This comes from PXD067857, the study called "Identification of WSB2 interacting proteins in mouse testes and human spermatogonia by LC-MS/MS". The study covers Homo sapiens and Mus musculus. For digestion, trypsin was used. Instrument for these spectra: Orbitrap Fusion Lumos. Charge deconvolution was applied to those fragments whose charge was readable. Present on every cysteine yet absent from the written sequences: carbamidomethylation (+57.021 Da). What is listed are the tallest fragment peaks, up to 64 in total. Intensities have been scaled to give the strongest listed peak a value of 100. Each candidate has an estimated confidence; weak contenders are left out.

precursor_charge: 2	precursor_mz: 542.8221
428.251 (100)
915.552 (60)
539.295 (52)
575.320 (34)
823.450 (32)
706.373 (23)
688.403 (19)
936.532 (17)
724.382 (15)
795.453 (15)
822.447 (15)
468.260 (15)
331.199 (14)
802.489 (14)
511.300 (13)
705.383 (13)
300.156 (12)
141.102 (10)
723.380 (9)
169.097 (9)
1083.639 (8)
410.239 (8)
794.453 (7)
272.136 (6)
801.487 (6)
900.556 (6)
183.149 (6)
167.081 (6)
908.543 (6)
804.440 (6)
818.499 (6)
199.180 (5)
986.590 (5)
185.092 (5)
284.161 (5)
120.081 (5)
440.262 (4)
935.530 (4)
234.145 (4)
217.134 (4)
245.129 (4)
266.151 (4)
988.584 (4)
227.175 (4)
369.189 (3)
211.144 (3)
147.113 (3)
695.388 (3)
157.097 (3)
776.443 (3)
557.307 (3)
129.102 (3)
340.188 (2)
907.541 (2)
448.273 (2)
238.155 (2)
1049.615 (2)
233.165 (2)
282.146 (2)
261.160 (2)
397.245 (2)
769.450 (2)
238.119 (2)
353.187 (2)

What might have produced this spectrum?
1. PSVLLFPPSK, high

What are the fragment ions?
147.113	y1
234.145	y2
331.199	y3
428.251	y4
575.320	y5
688.403	y6
801.487	y7
900.556	y8
185.092	b2
284.161	b3
397.245	b4
129.102	y1-H2O
410.239	y4-H2O
557.307	y5-H2O
167.081	b2-H2O
266.151	b3-H2O
157.097	a2
282.146	internal PPS
120.081	immonium F

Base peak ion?
The ion y4 gives the peak at m/z 428.251; it corresponds to the last 4 residues (PPSK), charge 1+.

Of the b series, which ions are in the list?
b2, b3 and b4.